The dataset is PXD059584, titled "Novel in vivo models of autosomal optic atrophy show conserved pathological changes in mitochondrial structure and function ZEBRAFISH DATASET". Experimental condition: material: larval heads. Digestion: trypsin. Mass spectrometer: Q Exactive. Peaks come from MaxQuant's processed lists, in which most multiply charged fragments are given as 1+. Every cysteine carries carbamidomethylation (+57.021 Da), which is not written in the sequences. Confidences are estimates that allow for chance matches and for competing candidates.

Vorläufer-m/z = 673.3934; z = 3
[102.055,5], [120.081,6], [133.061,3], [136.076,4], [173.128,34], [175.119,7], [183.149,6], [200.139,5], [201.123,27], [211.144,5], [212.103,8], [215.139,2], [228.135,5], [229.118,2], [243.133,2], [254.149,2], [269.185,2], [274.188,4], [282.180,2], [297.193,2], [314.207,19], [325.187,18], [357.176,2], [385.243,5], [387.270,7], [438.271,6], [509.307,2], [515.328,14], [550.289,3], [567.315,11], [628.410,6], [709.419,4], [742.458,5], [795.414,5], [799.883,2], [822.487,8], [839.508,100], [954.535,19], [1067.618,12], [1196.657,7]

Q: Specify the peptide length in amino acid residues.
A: 18 residues long.

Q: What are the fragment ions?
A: 175.119 y1; 274.188 y2; 387.270 y3; 515.328 y4; 628.410 y5; 742.458 y6; 839.508 y7; 954.535 y8; 1067.618 y9; 1196.657 y10; 201.123 b2; 314.207 b3; 385.243 b4; 709.419 b7; 822.487 y7-NH3; 173.128 a2; 183.149 internal PL-CO; 200.139 internal LN-CO; 211.144 internal PL; 212.103 internal PN; 215.139 internal LE-CO; 228.135 internal LN; 229.118 internal ID; 243.133 internal LE; 282.180 internal LAP; 325.187 internal PLN; 357.176 internal NLE; 438.271 internal PLNL; 567.315 internal PLNLE; 102.055 immonium E

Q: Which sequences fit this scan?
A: {"SLLAPLNLEIDPNIQIVR": "99%"}

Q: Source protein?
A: Keratin, type II cytoskeletal 8 (krt8, Q6NWF6), residues 95 to 112.